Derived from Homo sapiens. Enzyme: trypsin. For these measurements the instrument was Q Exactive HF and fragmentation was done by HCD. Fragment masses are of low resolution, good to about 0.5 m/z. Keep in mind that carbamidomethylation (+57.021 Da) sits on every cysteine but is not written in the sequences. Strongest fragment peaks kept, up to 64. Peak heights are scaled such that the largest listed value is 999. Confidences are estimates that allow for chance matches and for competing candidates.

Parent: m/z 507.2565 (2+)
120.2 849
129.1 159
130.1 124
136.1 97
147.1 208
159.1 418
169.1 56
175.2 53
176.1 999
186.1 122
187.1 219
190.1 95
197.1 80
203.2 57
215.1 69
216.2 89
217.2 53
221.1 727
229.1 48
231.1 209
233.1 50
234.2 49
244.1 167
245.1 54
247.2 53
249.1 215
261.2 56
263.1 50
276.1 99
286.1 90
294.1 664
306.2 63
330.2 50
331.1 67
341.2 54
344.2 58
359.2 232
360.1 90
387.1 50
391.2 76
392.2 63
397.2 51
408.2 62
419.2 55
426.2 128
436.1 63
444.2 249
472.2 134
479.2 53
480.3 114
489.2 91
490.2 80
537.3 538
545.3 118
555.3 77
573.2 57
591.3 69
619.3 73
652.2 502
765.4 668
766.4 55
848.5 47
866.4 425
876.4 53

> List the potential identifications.
FTLDGWFK (confidence 99%)

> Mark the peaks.
129.1 y(1)-H2O+
147.1 y(1)+
159.1 immonium W
221.1 a(2)+
231.1 b(2)-H2O+
249.1 b(2)+
276.1 y(2)-H2O+
294.1 y(2)+
344.2 b(3)-H2O+
480.3 y(3)+
537.3 y(4)+
652.2 y(5)+
765.4 y(6)+
766.4 y(6)+ isotope
848.5 y(7)-H2O+
866.4 y(7)+